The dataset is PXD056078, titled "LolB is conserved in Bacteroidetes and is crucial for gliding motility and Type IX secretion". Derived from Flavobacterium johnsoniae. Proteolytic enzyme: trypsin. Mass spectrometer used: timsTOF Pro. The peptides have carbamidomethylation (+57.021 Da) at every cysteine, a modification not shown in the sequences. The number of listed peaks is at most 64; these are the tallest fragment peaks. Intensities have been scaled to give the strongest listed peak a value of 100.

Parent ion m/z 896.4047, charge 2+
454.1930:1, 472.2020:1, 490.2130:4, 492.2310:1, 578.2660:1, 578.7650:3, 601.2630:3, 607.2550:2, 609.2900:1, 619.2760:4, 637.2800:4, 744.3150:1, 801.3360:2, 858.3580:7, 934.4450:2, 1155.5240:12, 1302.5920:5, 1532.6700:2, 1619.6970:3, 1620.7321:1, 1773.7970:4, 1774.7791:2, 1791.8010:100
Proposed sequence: TASTEFPTVGGHDAMDR
ID confidence: 99%
Mods: none; Elemental formula: C74H114N22O28S; Calculated mass: 1790.7894 Da; Taxon: Flavobacterium johnsoniae; Measured neutral mass: 1790.795 Da
Ion assignments: 472.2020 is b5-H2O; 490.2130 is b5; 492.2310 is y4; 578.2660 is y11++; 607.2550 is y5; 609.2900 is a6; 619.2760 is b6-H2O; 637.2800 is b6; 744.3150 is y6; 801.3360 is y7; 858.3580 is y8; 934.4450 is b9; 1155.5240 is y11; 1302.5920 is y12; 1532.6700 is y14; 1619.6970 is y15; 1791.8010 is precursor